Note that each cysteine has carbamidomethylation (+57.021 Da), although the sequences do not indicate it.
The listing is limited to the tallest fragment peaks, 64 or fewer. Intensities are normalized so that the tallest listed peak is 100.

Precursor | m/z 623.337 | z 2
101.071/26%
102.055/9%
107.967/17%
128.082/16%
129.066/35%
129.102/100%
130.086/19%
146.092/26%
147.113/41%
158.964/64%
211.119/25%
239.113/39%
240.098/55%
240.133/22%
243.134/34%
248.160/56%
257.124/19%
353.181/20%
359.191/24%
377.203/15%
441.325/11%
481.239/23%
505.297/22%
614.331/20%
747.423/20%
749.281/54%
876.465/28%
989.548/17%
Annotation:
ion	m/z
y1 +K	147.11
y2 +T	248.16
y3 +E	377.20
y4 +K	505.30
y6 +LE	747.42
y7 +E	876.47
y8 +L	989.55
b2 +QQ	257.12
y1-H2O	129.10
y1-NH3	130.09
y3-H2O	359.19
b2-H2O	239.11
b2-NH3	240.10
b3-NH3	353.18
b4-H2O	481.24
a1	101.07
precursor-H2O 2+	614.33
int LE	243.13
imm. E	102.06
Rank 1: QQLELEKETK - 99%
Modifications: none | Molecular formula: C53H92N14O20 | Theoretical neutral mass: 1244.6612 Da | Species: Rattus norvegicus

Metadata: The material is from Rattus norvegicus. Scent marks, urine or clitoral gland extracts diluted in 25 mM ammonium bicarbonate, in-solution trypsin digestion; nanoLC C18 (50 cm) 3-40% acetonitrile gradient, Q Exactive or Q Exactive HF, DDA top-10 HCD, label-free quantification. Sample conditions: method: nanoLC-MS/MS, data-dependent acquisition, label-free. Enzymatic digestion was performed using trypsin.